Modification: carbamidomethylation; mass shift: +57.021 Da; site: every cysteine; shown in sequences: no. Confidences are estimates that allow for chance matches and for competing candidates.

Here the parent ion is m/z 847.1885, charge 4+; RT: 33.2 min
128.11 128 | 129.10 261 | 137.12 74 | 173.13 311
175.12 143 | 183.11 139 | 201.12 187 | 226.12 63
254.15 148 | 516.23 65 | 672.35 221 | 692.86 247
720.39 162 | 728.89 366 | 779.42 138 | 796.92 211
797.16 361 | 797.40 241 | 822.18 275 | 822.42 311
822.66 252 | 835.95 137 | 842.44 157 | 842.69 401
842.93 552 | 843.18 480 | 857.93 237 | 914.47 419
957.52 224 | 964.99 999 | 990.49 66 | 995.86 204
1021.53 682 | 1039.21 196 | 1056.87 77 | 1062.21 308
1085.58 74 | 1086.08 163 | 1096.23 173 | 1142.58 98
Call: VTAEDKGTGNKNKITITNDQNRLTPEEIER picked at isotope +1 (0.90)
PTMs: none | Matched intensity: 73% | Cleavages seen: 10 of 29 | From protein: Endoplasmic reticulum chaperone BiP (HSPA5, P11021) | Residues: 511-540 | Species: Homo sapiens | Precursor neutral mass: 3384.725 Da (M+1 peak) | Residues the ladder does not order: A3-D5, K6-N12, T17-D19, Q20-E29
Fragment matches: 173.13 (a2), 175.12 (y1), 183.11 (b2-H2O), 201.12 (b2), 254.15 (b3-H2O), 516.23 (b5), 672.35 (b13²⁺), 692.86 (y11²⁺), 720.39 (b14-NH3²⁺), 728.89 (b14²⁺), 779.42 (b15²⁺), 796.92 (y28⁴⁺), 822.18 (y29⁴⁺), 835.95 (b16²⁺), 842.44 (p-H2O⁴⁺), 842.69 (p-NH3⁴⁺), 842.93 (p-NH3⁴⁺ M+1), 843.18 (p-NH3⁴⁺ M+2), 857.93 (y14²⁺), 914.47 (y15²⁺), 964.99 (y16²⁺), 1021.53 (y17²⁺), 1062.21 (y28³⁺), 1085.58 (y18²⁺), 1086.08 (y18²⁺ M+1)

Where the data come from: Organism: Homo sapiens. Sample details: strain: MCF-7; material: cell lysate; method: SILAC, Q Exactive; silac pair: MCF-7 vs MCF-7 control. The digestion used trypsin. The method of fragmentation was HCD.